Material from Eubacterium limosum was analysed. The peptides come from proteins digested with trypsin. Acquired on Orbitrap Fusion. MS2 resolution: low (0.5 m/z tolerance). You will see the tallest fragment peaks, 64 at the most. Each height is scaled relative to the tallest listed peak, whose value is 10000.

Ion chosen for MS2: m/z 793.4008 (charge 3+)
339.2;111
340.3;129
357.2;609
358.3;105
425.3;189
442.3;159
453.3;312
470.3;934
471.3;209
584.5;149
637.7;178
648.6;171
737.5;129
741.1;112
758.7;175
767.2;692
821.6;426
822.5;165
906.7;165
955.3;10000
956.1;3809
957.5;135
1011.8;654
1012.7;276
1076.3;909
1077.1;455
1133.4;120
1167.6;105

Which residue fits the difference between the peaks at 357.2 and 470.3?
Subtraction gives 113.1, which matches the residue mass of leucine or isoleucine (L/I) (113.1).

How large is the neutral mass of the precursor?
Evaluating 3 × (m/z − 1.00728) gives 2377.181 Da.

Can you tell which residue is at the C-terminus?
Lysine (K).

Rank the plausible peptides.
LNEIPGISC[+57.0215]VKPDGALYC[+57.0215]FPK
Assignment confidence: secure, 99%
Alternative assignments: none in contention

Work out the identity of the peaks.
357.2: b3 | 358.3: b3 13C | 453.3: b4-NH3 | 470.3: b4 | 471.3: b4 13C | 821.6: y14²⁺ | 955.3: y17²⁺ or y8 | 1011.8: y18²⁺ | 1076.3: y19²⁺ | 1167.6: y10

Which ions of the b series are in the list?
b3 and b4.

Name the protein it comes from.
alanine transaminase (B2M23_13150, A0AAC9QUW8), residues 317 to 337; the same sequence is also encoded elsewhere (other genes: 2).

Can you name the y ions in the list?
y10, y14, y18 and y19.

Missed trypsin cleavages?
Zero missed sites.